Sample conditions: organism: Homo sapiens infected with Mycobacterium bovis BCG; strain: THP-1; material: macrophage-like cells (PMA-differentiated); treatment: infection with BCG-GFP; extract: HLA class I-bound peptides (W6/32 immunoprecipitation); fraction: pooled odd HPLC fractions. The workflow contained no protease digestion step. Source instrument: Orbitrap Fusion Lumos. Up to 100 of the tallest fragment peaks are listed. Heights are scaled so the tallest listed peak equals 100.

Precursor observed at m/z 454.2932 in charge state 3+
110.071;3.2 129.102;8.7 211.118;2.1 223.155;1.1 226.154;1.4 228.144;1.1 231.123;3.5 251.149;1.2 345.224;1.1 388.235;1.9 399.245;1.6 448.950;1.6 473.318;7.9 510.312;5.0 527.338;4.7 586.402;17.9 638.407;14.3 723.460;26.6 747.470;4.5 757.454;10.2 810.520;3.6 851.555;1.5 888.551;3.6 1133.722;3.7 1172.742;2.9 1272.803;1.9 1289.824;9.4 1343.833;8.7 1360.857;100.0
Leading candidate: ARGPKKHLKRVA 0.99
Modifications: none
Chemical formula: C60H109N23O13
Mass error: +0.2 ppm
Matched intensity: 86%
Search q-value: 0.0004
Measured neutral mass: 1359.858 Da
Stretches of unproven order: G3-K5, V11-A12
Fragment ions: 110.071 immonium H, 211.118 b2-NH3, 223.155 HL-CO internal, 226.154 PK internal, 228.144 b2, 251.149 HL internal, 345.224 y3, 388.235 b7 2+, 473.318 y4, 510.312 b5, 586.402 y5, 638.407 b6, 723.460 y6, 757.454 b7-H2O, 851.555 y7, 888.551 b8, 1133.722 y10, 1172.742 b10, 1272.803 y11-NH3, 1289.824 y11, 1360.857 precursor